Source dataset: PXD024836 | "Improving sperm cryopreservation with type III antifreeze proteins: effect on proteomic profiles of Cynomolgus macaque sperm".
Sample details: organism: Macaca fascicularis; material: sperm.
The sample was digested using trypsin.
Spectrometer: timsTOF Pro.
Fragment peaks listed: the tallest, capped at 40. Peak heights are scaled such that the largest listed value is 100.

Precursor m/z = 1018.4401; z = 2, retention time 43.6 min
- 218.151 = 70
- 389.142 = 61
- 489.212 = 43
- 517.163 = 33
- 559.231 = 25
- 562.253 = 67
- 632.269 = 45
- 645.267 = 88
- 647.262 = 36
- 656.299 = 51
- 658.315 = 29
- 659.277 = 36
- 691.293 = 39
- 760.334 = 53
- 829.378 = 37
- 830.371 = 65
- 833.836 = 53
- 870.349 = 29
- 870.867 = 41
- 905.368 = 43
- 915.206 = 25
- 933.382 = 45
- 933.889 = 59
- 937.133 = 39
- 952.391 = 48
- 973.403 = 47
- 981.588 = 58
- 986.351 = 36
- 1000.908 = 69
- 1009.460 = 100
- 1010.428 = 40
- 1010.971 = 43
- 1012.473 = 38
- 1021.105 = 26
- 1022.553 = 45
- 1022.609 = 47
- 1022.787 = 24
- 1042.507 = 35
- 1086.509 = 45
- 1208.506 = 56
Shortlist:
  GLGAAC(+57.02)EVAQQEMEYDHK (prob. 0.60)
  something else (prob. 0.40)
Neutral mass: 2034.866 Da
Peak labels:
int(C(+57.02)EV): 389.142
y4: 562.253
b7: 659.277
y5: 691.293
b9: 829.378
y13^2+: 833.836
y16^2+: 933.382
y16^2+ 13C: 933.889